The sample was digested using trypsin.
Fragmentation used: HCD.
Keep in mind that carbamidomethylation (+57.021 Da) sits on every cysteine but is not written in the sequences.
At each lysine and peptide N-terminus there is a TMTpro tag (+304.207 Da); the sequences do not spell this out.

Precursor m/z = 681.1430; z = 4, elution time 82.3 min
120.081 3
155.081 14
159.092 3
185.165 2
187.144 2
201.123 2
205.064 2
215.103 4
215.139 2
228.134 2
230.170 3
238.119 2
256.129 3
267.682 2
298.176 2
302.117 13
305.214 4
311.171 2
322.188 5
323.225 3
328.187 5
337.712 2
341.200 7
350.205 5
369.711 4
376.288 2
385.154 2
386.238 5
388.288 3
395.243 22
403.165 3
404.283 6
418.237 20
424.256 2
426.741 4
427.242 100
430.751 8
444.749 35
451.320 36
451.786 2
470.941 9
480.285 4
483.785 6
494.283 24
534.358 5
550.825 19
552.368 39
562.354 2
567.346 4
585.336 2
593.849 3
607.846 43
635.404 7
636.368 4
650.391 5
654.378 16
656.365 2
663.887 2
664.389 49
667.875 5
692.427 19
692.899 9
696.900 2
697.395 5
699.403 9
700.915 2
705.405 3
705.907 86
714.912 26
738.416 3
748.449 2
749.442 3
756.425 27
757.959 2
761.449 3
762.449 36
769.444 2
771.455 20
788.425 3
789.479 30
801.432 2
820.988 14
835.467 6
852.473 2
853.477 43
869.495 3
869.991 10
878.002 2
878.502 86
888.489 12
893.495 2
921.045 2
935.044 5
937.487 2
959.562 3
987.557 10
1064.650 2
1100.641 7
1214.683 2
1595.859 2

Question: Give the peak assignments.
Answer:
| m/z | ion |
|---|---|
| 451.320 | y1 |
| 552.368 | y2 |
| 699.403 | y3 |
| 350.205 | y3^2 |
| 756.425 | y4 |
| 853.477 | y5 |
| 427.242 | y5^2 |
| 483.785 | y6^2 |
| 404.283 | b1 |
| 567.346 | b2 |
| 654.378 | b3 |
| 888.489 | b5 |
| 444.749 | b5^2 |
| 987.557 | b6 |
| 494.283 | b6^2 |
| 1100.641 | b7 |
| 550.825 | b7^2 |
| 1214.683 | b8 |
| 607.846 | b8^2 |
| 664.389 | b9^2 |
| 714.912 | b10^2 |
| 771.455 | b11^2 |
| 820.988 | b12^2 |
| 878.502 | b13^2 |
| 935.044 | b14^2 |
| 534.358 | y2-H2O |
| 267.682 | y2-H2O^2 |
| 635.404 | y3-CH4SO |
| 341.200 | y3-H2O^2 |
| 692.427 | y4-CH4SO |
| 738.416 | y4-H2O |
| 369.711 | y4-H2O^2 |
| 789.479 | y5-CH4SO |
| 835.467 | y5-H2O |
| 395.243 | y5-CH4SO^2 |
| 418.237 | y5-H2O^2 |
| 451.786 | y6-CH4SO^2 |
| 636.368 | b3-H2O |
| 705.907 | b10-H2O^2 |
| 762.449 | b11-H2O^2 |
| 869.495 | b13-H2O^2 |
| 869.991 | b13-NH3^2 |
| 376.288 | a1 |
| 959.562 | a6 |
| 155.081 | internal PG |
| 187.144 | internal LT-CO |
| 205.064 | internal GM(+15.99) |
| 215.103 | internal VD |
| 215.139 | internal LT |
| 228.134 | internal LN |
| 302.117 | internal PGM(+15.99) |
| 328.187 | internal LVD |
| 403.165 | internal PGM(+15.99)T |
| 305.214 | tag ion |

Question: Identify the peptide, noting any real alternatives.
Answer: VYSPHVLNLTLVDLPGM(+15.99)TK (high, 99%)